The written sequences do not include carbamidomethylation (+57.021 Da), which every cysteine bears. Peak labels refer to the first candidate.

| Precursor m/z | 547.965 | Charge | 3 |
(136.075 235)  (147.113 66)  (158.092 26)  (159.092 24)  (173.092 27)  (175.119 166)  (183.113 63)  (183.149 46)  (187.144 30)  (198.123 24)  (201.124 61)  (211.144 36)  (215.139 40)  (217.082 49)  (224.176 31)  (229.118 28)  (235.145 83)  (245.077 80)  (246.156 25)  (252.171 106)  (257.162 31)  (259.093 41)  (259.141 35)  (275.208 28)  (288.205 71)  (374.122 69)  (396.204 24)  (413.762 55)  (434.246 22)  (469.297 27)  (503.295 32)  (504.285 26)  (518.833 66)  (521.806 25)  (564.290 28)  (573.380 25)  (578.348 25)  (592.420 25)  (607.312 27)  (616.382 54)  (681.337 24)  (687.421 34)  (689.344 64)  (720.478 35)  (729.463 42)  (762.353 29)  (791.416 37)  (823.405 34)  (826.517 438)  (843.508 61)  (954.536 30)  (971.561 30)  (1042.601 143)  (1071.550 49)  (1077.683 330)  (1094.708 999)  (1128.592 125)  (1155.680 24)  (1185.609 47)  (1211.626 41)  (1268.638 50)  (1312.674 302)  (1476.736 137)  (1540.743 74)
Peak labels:
147.113  y1
201.124  a2
229.118  b2
275.208  y2
521.806  y9++
573.380  y5
578.348  y10++
687.421  y6
843.508  y7
954.536  y8-NH3
971.561  y8
1042.601  y9
1155.680  y10
Matches:
1. LDEEIAQK(+27.99)NNALKK | 0.40
Observed mass: 1640.873 Da

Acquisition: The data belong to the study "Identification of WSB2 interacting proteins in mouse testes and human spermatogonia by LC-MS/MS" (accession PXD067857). The study covers Homo sapiens and Mus musculus. The sample: material: testis lysate; treatment: anti-WSB2 pull-down. Protease used: trypsin. The instrument used was Orbitrap Fusion Lumos. The peak lists were processed by MaxQuant, which moves fragments of known charge to their 1+ m/z.